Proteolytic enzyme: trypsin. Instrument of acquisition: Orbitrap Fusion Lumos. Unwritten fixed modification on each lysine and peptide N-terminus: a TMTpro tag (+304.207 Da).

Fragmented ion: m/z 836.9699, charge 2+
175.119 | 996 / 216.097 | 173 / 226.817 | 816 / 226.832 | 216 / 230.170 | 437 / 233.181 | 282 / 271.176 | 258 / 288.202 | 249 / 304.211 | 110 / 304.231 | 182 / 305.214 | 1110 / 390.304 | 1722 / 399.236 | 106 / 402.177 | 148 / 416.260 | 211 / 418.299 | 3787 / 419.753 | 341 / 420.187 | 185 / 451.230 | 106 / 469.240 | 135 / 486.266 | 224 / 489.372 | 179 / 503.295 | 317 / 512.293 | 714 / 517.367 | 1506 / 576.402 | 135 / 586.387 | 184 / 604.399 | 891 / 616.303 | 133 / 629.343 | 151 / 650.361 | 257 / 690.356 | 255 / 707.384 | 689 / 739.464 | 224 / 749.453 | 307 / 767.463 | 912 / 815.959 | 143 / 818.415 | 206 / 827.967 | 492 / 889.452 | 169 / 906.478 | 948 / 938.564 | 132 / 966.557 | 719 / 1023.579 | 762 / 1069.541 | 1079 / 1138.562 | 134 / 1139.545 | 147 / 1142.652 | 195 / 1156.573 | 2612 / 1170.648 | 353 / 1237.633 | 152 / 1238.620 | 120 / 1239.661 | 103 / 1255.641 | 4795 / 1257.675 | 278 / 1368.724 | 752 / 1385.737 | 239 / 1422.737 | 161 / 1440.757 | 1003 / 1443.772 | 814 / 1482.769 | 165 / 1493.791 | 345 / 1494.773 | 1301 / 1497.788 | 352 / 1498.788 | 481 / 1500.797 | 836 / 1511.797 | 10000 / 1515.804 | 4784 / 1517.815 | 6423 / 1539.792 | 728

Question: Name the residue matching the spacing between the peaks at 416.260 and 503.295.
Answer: Peak-to-peak difference 87.035; matches serine (S), residue mass 87.032.

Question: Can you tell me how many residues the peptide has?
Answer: 12 residues.

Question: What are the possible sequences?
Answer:
1) IVSYAQGFSQLR | 0.99

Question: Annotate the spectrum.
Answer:
y1	175.12
int(SQ)	216.10
y2-NH3	271.18
y2	288.20
whole tag	305.21
a1	390.30
y3-NH3	399.24
y3	416.26
b1	418.30
int(YAQG)	420.19
y4-NH3	486.27
a2	489.37
y4	503.30
b2	517.37
a3	576.40
b3-H2O	586.39
b3	604.40
y5	650.36
y6-NH3	690.36
y6	707.38
a4	739.46
b4-H2O	749.45
b4	767.46
y7-NH3	818.42
precursor-H2O++	827.97
y8-NH3	889.45
y8	906.48
a6	938.56
b6	966.56
b7	1023.58
y9	1069.54
y10-H2O	1138.56
y10-NH3	1139.55
a8	1142.65
y10	1156.57
b8	1170.65
y11-H2O	1237.63
y11-NH3	1238.62
b9-H2O	1239.66
y11	1255.64
b9	1257.68
b10	1385.74

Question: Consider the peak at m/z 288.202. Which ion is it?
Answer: The peak at m/z 288.202 comes from y2, that is, the last 2 residues (LR), charge 1+.

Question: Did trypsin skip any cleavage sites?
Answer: The peptide contains none.

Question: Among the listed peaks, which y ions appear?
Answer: y1, y2, y3, y4, y5, y6, y8, y9, y10 and y11.

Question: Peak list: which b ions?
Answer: b1, b2, b3, b4, b6, b7, b8, b9 and b10.